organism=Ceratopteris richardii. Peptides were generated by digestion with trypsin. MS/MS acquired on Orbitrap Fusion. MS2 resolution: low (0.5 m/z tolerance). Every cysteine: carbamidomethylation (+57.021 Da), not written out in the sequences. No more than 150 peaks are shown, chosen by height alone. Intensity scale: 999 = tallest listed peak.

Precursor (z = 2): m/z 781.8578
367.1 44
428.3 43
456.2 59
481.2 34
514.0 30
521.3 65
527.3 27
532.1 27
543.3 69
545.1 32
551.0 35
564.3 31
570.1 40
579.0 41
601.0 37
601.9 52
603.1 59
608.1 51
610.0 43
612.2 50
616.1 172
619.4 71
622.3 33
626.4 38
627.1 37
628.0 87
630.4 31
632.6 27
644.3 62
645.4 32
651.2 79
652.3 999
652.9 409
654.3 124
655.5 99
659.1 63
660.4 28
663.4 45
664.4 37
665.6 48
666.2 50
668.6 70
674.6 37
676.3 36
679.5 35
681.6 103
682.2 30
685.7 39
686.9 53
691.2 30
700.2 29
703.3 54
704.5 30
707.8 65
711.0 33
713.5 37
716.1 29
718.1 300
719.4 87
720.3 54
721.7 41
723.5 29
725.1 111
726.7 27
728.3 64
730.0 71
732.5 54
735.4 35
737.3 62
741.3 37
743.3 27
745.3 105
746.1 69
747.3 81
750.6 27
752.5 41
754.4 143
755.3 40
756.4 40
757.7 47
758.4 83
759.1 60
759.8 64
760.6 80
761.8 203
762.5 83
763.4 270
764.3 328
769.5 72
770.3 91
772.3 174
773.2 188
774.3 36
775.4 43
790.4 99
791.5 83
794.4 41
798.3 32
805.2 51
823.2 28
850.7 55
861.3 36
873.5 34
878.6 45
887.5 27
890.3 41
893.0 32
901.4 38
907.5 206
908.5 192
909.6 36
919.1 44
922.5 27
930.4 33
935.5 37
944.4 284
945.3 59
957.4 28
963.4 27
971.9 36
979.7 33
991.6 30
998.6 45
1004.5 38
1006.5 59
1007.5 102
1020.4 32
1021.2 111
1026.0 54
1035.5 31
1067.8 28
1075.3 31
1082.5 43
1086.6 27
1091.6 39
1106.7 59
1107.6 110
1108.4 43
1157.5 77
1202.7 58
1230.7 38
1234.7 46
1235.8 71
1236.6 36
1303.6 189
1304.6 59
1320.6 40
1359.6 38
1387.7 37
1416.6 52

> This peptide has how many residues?
Number of residues: 13.

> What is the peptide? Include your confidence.
GAMPVYWNYNYGK, probability 99%

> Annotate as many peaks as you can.
367.1 → y3
428.3 → a5
456.2 → b5
481.2 → y4
619.4 → b6
644.3 → y5
645.4 → y5 13C
652.3 → y10^2
718.1 → y11^2
758.4 → y6
773.2 → parent-18^2
901.4 → b8-18
944.4 → y7
945.3 → y7 13C
1082.5 → b9
1107.6 → y8
1303.6 → y10
1304.6 → y10 13C
1359.6 → b11

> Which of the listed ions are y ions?
y3, y4, y5, y6, y7, y8, y10 and y11.

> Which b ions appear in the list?
b5, b6, b9 and b11.

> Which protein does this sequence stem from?
Glycoside hydrolase family 19 catalytic domain-containing protein (KP509_12G097100, A0A8T2TR62), residues 204 to 216; number of other genes with the same peptide: 1.

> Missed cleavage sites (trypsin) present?
Count: 0.